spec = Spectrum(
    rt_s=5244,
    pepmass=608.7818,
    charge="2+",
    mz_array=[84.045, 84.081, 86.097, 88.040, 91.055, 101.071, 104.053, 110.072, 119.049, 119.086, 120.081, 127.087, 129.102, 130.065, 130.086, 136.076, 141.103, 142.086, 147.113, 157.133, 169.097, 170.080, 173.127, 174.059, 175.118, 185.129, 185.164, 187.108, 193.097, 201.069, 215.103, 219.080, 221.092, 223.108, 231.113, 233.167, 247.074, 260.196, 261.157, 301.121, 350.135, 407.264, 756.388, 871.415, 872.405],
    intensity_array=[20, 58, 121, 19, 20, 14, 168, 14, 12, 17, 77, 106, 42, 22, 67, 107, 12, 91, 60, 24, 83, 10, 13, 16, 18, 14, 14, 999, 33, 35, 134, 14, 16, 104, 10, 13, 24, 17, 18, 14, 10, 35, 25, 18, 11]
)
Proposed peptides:
  DVMDGYEFLK [99%]
Mods: none; Calculated mass: 1215.5482 Da; Precursor error: +0.7 ppm; Share of listed intensity explained: 76%; Bond coverage: 6 of 9; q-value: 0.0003; Order taken from the database: D1-V2, G5-E7
Ion assignments:
ion	m/z
imm(E-H2O)	84.045
imm(K-NH3)	84.081
imm(L/I)	86.097
a1	88.040
imm(M)	104.053
imm(F)	120.081
y1-H2O	129.102
y1-NH3	130.086
imm(Y)	136.076
y1	147.113
a2	187.108
internal-GY-CO	193.097
b2	215.103
internal-MD-CO	219.080
internal-GY	221.092
internal-FL-CO	233.167
internal-MD	247.074
y2	260.196
internal-FL	261.157
internal-GYE	350.135
y3	407.264
y6	756.388
y7	871.415

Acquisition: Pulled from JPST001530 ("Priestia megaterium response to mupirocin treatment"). Organism: Priestia megaterium NBRC 15308 = ATCC 14581. Recorded for this sample: strain: NBRC 15308 (ATCC 14581). Digestion protease: trypsin. The instrument in this experiment was Q Exactive.